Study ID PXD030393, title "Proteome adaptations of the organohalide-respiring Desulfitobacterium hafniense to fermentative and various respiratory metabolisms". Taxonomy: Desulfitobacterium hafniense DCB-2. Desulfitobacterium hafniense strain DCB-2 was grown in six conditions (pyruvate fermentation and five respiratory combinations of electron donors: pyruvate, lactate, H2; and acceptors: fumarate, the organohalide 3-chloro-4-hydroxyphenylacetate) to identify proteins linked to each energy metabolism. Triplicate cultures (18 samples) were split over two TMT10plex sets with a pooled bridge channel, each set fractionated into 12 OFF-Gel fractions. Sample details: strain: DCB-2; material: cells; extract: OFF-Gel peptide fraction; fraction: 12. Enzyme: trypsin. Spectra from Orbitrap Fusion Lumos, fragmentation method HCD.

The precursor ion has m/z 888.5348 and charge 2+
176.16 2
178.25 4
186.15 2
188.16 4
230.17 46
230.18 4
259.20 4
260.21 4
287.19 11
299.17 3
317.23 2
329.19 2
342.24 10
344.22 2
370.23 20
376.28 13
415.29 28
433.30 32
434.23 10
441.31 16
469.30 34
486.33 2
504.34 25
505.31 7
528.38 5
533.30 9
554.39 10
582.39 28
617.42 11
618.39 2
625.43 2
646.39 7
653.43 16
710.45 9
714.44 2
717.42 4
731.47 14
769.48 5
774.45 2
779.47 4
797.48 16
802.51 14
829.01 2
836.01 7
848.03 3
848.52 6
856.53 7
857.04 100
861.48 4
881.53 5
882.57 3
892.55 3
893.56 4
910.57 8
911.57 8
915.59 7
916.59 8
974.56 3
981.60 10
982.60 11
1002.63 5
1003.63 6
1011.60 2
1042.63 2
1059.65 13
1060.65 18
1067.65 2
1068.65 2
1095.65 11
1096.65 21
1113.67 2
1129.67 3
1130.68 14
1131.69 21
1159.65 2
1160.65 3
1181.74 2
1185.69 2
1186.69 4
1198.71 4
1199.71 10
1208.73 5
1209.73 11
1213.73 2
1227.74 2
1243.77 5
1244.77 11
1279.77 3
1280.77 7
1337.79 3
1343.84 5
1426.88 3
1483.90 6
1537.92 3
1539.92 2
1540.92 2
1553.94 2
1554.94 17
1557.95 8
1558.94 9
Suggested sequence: (+229.16)-GM(+15.99)VIAGSLANLAGK(+229.16) (prob. 99%)
Molecular formula: C72[13C]8H140N18[15N]2O22S
Calculated mass: 1775.0381 Da
Precursor mass error: +9.5 ppm
Matched intensity: 56%
Cleavages seen: 13 of 13
Source protein: Alanine--glyoxylate transaminase (Dhaf_4850, B8G0A9)
Protein positions: 325-338
Organism: Desulfitobacterium hafniense
Peak annotations: {"230.17": "intact tag", "469.30": "b3-CH4SO", "433.30": "y2", "415.29": "y2-H2O", "582.39": "b4-CH4SO", "504.34": "y3", "370.23": "b2-CH4SO", "653.43": "b5-CH4SO", "797.48": "b7-CH4SO", "731.47": "y5", "802.51": "y6", "1130.68": "y10", "1059.65": "y9", "376.28": "y1", "1095.65": "b10-CH4SO", "287.19": "b1", "982.60": "b9-CH4SO 13C", "617.42": "y4", "434.23": "b2", "981.60": "b9-CH4SO", "710.45": "b6-CH4SO", "533.30": "b3", "911.57": "b8-CH4SO 13C", "910.57": "b8-CH4SO", "916.59": "y7 13C", "505.31": "a3", "856.53": "precursor-CH4SO^2", "915.59": "y7", "646.39": "b4", "1003.63": "y8 13C", "1002.63": "y8", "1243.77": "y11", "1208.73": "b11-CH4SO", "259.20": "a1", "861.48": "b7", "717.42": "b5", "1160.65": "b10 13C", "1279.77": "b12-CH4SO", "299.17": "int LAN", "974.56": "b8", "1159.65": "b10", "714.44": "y5-NH3", "1113.67": "y10-NH3", "618.39": "a4", "486.33": "y3-H2O", "774.45": "b6", "329.19": "int IAGS"}